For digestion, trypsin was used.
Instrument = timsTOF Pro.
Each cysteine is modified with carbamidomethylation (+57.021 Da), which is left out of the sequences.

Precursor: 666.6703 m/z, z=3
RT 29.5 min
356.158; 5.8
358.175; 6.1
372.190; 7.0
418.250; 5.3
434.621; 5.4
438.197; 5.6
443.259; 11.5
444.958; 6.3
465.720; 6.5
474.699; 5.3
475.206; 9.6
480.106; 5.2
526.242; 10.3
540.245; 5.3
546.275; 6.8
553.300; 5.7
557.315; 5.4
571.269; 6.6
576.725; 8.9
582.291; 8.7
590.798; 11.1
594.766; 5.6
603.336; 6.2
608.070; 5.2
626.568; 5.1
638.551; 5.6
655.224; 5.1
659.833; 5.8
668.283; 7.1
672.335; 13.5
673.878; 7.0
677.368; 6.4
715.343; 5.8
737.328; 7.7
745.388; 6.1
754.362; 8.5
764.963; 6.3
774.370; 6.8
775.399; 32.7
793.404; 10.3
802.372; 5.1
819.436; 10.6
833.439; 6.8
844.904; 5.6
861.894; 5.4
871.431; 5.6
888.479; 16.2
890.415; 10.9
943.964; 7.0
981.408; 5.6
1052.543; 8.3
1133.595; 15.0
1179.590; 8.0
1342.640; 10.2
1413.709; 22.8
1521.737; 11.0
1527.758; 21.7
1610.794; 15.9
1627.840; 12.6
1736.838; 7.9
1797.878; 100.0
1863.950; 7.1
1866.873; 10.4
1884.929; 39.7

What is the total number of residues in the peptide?
Residue count: 18.

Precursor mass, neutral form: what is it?
1996.989 Da, where the mass equals 3 times (m/z − 1.00728).

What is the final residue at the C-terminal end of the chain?
K, that is, lysine.

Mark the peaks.
y5	603.336
y7 +GD	775.399
y8 +L	888.479
y10 +QY	1179.590
y11 +Y	1342.640
y12 +A	1413.709
y13 +N	1527.758
y16 +GNV	1797.878
y17 +S	1884.929
b4	372.190
y17-H2O	1866.873
b8-NH3	802.372
internal-DNK	358.175

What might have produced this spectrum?
LSGNVNAYQYLGDNKDVK
Certainty: 0.99

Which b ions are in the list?
b4.

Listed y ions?
y5, y7, y8, y10, y11, y12, y13, y16 and y17.